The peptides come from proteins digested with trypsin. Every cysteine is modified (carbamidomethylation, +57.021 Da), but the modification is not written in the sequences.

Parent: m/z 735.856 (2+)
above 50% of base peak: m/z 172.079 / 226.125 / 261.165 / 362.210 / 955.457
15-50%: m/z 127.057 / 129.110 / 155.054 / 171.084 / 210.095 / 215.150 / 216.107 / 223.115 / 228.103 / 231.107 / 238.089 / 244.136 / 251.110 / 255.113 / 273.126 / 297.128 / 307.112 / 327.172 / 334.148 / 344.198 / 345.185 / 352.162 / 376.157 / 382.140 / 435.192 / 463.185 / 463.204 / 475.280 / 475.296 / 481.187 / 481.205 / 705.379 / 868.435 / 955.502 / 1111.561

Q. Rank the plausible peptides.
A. GNTSGVSYTEITNK (prob. 99%)

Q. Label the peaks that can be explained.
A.
y2-NH3	244.14
b3-H2O	255.11
y2	261.17
b3	273.13
y3-H2O	344.20
y3-NH3	345.19
y3	362.21
y4	475.28
internal SYTE	481.19
y6	705.38
y7	868.44
y8	955.46
y10	1111.56

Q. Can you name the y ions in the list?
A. y2, y3, y4, y6, y7, y8 and y10.

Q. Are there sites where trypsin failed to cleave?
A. None were missed.